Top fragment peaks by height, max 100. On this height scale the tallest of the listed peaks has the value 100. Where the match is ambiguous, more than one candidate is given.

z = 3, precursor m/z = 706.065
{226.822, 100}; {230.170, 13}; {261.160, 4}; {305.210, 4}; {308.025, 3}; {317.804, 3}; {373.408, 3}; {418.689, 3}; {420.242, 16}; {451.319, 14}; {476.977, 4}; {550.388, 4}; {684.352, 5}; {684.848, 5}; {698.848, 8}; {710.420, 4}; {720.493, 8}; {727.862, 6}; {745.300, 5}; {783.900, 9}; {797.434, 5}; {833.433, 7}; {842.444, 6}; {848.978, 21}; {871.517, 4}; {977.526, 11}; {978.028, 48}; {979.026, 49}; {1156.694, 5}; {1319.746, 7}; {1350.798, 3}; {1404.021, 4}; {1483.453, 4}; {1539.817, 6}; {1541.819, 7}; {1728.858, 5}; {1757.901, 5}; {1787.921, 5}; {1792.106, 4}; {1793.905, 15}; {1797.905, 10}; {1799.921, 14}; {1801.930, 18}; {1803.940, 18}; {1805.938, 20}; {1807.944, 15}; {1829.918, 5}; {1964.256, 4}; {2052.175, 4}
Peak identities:
- 451.319: y1
- 550.388: y2
- 720.493: y4
- 871.517: y5
- 1156.694: y8
- 1319.746: y9
- 848.978: y12²⁺
- 420.242: b1
- 684.352: b3
- 797.434: b4
Top candidate: (+304.21)-DYTIYSVVEGLVK(+304.21) and a sodium ion in place of a proton (+21.982 Da), position not fixed by the fragments - fairly confident
Source protein: Large ribosomal subunit protein bL27 (rpmA, Q6MGS4)
Position in protein: 56-68
Taxon: Bdellovibrio bacteriovorus

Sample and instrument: Protein cleavage by trypsin. These spectra were measured on Orbitrap Fusion Lumos.